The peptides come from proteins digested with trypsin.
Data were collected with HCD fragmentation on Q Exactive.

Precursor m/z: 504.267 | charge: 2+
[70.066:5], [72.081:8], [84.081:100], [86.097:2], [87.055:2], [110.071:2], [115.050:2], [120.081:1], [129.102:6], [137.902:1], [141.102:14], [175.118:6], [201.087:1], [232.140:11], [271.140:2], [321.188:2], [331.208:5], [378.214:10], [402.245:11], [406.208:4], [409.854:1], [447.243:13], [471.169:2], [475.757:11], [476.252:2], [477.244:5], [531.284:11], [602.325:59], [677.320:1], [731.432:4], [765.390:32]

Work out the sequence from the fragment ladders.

The precursor appears at m/z 504.267 with charge 2+; its neutral mass is 1006.519 Da.

y series | from C-terminus | start H2O + H+ (19.018):
y1 175.118: +156.100 = R
y2 232.140: +57.022 = G
y3 331.208: +99.068 = V
y4 402.245: +71.037 = A
y5 531.284: +129.039 = E
y6 602.325: +71.041 = A
y7 765.390: +163.065 = Y
From the end of the y ladder to the whole peptide (MH+): 242.14 = a gap (could be E + L/I, or K + N, in either order)

b series, N-terminal end first, starting from the mass of a proton (1.007):
b ion 406.208: +405.201 = a stretch that the mass alone does not identify
b ion 477.244: +71.036 = A
b ion 677.320: +200.076 = a gap (could be A + E, in either order)
Delta mass, final b ion to full peptide (MH+ minus water): 312.20 = possibly R + R

What the steps support is <gap 242.14>YAEAVGR; they leave the rest open.

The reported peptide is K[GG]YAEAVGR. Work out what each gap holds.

242.14: K[GG], 242.138 by calculation
Calculated mass 1006.520 Da; observed 1006.519 Da.

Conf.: almost certain, 99%
What each peak is: y6 at 602.325, y7 at 765.390, y5 at 531.284, y4 at 402.245, y2 at 232.140, a2 at 378.214, immonium V at 72.081, y1 at 175.118, b3 at 477.244, y3 at 331.208, b2 at 406.208, b5 at 677.320, internal AE at 201.087